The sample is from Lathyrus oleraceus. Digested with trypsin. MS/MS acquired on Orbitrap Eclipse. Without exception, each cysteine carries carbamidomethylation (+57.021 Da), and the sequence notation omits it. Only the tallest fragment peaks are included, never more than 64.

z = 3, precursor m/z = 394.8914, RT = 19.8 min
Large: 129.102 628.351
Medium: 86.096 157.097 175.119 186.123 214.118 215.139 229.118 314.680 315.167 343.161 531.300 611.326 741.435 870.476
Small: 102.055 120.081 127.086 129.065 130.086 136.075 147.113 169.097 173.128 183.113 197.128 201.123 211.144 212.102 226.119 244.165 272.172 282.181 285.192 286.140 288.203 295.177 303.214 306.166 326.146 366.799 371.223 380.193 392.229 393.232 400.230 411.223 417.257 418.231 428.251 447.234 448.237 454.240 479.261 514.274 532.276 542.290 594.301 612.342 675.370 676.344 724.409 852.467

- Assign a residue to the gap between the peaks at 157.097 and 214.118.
  The gap comes to 57.021. The residue that fits is glycine (G), residue mass 57.021.

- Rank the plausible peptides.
  VGGVEIPNNKR [firm, 99%]

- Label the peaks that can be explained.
  86.096 (imm. L/I); 102.055 (imm. E); 129.102 (a2); 157.097 (b2); 175.119 (y1); 186.123 (a3); 201.123 (VE-CO internal); 211.144 (IP internal); 212.102 (PN internal); 214.118 (b3); 229.118 (VE internal); 286.140 (GVE internal); 295.177 (b4-H2O); 303.214 (y2); 306.166 (y5-NH3²⁺); 314.680 (y5²⁺); 326.146 (PNN internal); 343.161 (GGVE internal); 371.223 (y6²⁺); 400.230 (y3-NH3); 417.257 (y3); 454.240 (PNNK internal); 514.274 (y4-NH3); 531.300 (y4); 611.326 (y5-NH3); 628.351 (y5); 724.409 (y6-NH3); 741.435 (y6); 852.467 (y7-H2O); 870.476 (y7)

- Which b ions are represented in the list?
  b2 and b3.

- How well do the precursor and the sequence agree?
  The calculated m/z is 394.8912, so the error is +0.6 ppm.

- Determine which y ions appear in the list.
  y1, y2, y3, y4, y5, y6 and y7.